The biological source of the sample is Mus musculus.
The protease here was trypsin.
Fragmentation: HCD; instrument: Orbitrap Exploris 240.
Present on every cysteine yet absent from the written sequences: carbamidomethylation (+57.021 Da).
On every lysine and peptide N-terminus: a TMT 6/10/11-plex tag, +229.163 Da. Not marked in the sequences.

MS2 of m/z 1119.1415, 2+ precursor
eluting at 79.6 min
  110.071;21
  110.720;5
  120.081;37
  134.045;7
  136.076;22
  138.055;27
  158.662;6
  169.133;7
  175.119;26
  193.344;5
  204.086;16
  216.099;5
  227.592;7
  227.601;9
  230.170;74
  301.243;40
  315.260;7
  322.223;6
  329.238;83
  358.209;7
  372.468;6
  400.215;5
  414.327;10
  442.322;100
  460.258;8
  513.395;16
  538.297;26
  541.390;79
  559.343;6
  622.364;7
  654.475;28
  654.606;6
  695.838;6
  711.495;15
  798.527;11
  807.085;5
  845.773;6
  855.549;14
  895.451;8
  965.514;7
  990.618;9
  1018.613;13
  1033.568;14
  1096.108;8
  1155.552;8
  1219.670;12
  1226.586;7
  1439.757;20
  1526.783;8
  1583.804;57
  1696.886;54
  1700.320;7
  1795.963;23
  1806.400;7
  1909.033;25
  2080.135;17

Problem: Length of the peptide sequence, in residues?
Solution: It contains 19 residues.

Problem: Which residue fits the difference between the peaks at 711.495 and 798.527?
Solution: The residue mass of serine (S) is 87.032, which matches the gap of 87.032.

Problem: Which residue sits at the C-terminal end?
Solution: It is arginine (R).

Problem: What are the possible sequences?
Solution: VLVLGSGYVSGPVLEYLSR
Estimated confidence: 99%

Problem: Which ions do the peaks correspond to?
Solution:
136.076	imm(Y)
175.119	y1
230.170	intact tag
301.243	a1
329.238	b1
358.209	y3-NH3
414.327	a2
442.322	b2
513.395	a3
538.297	y4
541.390	b3
654.475	b4
711.495	b5
798.527	b6
855.549	b7
990.618	a8
1018.613	b8
1033.568	y9
1219.670	y11
1439.757	y13
1526.783	y14
1583.804	y15
1696.886	y16
1795.963	y17
1909.033	y18